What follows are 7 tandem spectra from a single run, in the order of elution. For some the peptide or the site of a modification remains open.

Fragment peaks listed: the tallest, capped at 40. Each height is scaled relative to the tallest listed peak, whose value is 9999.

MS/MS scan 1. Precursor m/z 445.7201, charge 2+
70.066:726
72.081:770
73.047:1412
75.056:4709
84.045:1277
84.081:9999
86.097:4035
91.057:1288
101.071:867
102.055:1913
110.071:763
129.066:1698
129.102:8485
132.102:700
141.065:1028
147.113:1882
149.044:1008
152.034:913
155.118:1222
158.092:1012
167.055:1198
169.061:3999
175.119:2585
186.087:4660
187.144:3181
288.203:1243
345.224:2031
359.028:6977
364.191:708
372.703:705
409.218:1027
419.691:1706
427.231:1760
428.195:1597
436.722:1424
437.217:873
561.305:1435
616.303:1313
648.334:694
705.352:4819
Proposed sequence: GQGSSEGLR (0.99)
Calculated mass: 889.4254 Da
Measured neutral mass: 889.426 Da
Termini: one end was not made by the enzyme
Identified fragments:
- y7, 705.352
- b2, 186.087
- imm. L/I, 86.097
- b2-NH3, 169.061
- y1, 175.119
- y3, 345.224
- imm. E, 102.055
- imm. E-H2O, 84.045
- y2, 288.203
- a2, 158.092
- imm. Q, 101.071
- y6, 648.334

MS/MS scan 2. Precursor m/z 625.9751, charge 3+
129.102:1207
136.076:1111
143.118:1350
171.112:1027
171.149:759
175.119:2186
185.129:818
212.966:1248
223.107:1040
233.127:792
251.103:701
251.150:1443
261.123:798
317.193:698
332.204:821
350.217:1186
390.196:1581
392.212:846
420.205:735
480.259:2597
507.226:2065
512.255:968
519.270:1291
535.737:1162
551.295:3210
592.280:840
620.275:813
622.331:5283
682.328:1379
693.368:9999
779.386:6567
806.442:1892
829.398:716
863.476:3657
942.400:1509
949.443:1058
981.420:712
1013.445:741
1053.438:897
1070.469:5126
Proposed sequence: none found
Measured neutral mass: 1874.903 Da

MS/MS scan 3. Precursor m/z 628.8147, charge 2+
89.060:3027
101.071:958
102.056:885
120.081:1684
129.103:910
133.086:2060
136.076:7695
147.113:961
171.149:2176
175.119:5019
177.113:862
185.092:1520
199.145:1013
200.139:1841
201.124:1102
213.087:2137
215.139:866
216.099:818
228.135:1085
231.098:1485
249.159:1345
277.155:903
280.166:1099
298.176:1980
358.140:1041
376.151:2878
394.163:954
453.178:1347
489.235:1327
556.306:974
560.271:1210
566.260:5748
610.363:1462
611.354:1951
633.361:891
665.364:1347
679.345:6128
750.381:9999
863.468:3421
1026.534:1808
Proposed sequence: ETYLAILM(+31.99)DR (0.85)
Calculated mass: 1255.6118 Da
Measured neutral mass: 1255.615 Da
Identified fragments:
- y6, 750.381
- imm. Y, 136.076
- y5, 679.345
- y4, 566.260
- y1, 175.119
- y7, 863.468
- b3-H2O, 376.151
- b2-H2O, 213.087
- y8, 1026.534
- b2, 231.098
- y3, 453.178
- int YL-CO, 249.159
- b4-H2O, 489.235
- b5-H2O, 560.271
- b3, 394.163
- int YL, 277.155
- a1, 102.056

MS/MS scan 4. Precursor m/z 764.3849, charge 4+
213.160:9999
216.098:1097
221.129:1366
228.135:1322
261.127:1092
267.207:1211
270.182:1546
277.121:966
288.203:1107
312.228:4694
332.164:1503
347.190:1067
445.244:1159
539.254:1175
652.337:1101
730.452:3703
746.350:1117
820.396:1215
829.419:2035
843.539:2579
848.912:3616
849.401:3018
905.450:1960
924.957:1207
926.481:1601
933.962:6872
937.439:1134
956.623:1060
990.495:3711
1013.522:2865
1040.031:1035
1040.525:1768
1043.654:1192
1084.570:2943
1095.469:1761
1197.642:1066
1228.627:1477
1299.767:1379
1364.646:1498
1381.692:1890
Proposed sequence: M(+15.99)IALYDNEEVGSESAQGAQSLLTELVLR selected as M+2 (0.90)
Calculated mass: 3051.5070 Da
Measured neutral mass: 3053.510 Da (M+2 peak)
Identified fragments:
- y6, 730.452
- y7, 843.539
- b9, 1095.469
- b3, 332.164
- y12, 1299.767
- y9, 1043.654
- b4, 445.244
- y2, 288.203
- b2, 261.127
- y8, 956.623

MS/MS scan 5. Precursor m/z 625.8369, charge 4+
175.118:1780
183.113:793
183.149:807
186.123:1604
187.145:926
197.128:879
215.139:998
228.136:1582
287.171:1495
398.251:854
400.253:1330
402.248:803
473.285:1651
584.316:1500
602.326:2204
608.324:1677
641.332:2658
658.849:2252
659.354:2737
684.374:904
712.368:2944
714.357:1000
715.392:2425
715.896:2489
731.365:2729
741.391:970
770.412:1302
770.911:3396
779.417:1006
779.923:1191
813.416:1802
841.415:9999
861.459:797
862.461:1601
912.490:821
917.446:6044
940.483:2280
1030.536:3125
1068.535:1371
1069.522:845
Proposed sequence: RLQGEGAEVQLTGKIWEEANLR selected as M+3 (0.99)
Calculated mass: 2496.3085 Da
Measured neutral mass: 2499.318 Da (M+3 peak)
Identified fragments:
- b8, 841.415
- y7, 917.446
- y13-NH3 2+, 770.911
- y8, 1030.536
- b7, 712.368
- y11 2+ isotope, 659.354
- y6, 731.365
- b6, 641.332
- y12 2+ isotope, 715.896
- y12 2+, 715.392
- b9, 940.483
- y11 2+, 658.849
- y5, 602.326
- a8, 813.416
- y1, 175.118
- y10 2+, 608.324
- y4, 473.285
- int GK, 186.123
- b4 2+, 228.136
- b5, 584.316
- int TGK, 287.171
- b10, 1068.535
- int LTGK, 400.253
- y13-H2O 2+, 770.412
- y13 2+ isotope, 779.923
- y13 2+, 779.417
- int LT, 215.139
- int LT-CO, 187.145
- a7, 684.374
- int LT-H2O, 197.128
- b3, 398.251
- a9, 912.490
- y3, 402.248

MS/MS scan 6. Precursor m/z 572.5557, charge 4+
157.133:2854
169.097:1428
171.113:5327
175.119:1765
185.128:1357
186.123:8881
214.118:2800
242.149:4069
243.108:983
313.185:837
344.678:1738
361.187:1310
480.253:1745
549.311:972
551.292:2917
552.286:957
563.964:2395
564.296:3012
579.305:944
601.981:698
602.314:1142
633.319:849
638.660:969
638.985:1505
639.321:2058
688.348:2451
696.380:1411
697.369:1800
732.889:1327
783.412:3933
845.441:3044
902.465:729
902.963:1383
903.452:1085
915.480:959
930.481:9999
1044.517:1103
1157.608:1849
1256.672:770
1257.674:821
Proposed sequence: AVALQNPQAHVIENLHAAAYR selected as M+1 (0.50) or AVALQN(+0.98)PQAHVIENLHAAAYR (0.20) or AVALQ(+0.98)NPQAHVIENLHAAAYR (0.15)
Measured neutral mass: 2286.194 Da (M+1 peak)
Identified fragments, taking the likeliest candidate:
- b2, 171.113
- b3, 242.149
- y15 2+, 845.441
- y15 3+ isotope, 564.296
- y5, 551.292
- int AL-CO, 157.133
- int AAA, 214.118
- y6, 688.348
- y15 3+, 563.964
- y10, 1157.608
- y12 2+, 697.369
- y1, 175.119
- y4, 480.253
- y6 2+, 344.678
- y16 2+ isotope, 902.963
- int AL, 185.128
- y13 2+, 732.889
- y16 3+ isotope, 602.314
- y9, 1044.517
- int QN, 243.108
- y8, 915.480
- y10 2+, 579.305
- int ALQ, 313.185
- y11 isotope, 1257.674
- y11, 1256.672
- y16 2+, 902.465
- y16 3+, 601.981

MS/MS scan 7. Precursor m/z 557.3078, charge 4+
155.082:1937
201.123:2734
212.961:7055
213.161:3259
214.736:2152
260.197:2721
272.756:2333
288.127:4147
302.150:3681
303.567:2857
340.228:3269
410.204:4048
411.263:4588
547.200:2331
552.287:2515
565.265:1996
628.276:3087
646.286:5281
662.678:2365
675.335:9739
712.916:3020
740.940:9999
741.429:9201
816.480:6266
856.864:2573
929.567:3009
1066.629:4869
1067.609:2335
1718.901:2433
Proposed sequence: EGLQM(+15.99)AVGPFLHILESNLLK selected as M+1 (0.90)
Calculated mass: 2224.1926 Da
Measured neutral mass: 2225.202 Da (M+1 peak)
Identified fragments:
- y13 2+, 740.940
- y7, 816.480
- b6, 646.286
- y9, 1066.629
- b4-H2O, 410.204
- int GPF, 302.150
- b6-H2O, 628.276
- y8, 929.567
- y2, 260.197

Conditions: The specimen is from Bos taurus. Experimental condition: strain: German Holstein; material: kidney cortex and medulla; medium: total mixed ration, 15% crude protein. Cleavage enzyme: trypsin. The mass spectrometer was Q Exactive HF.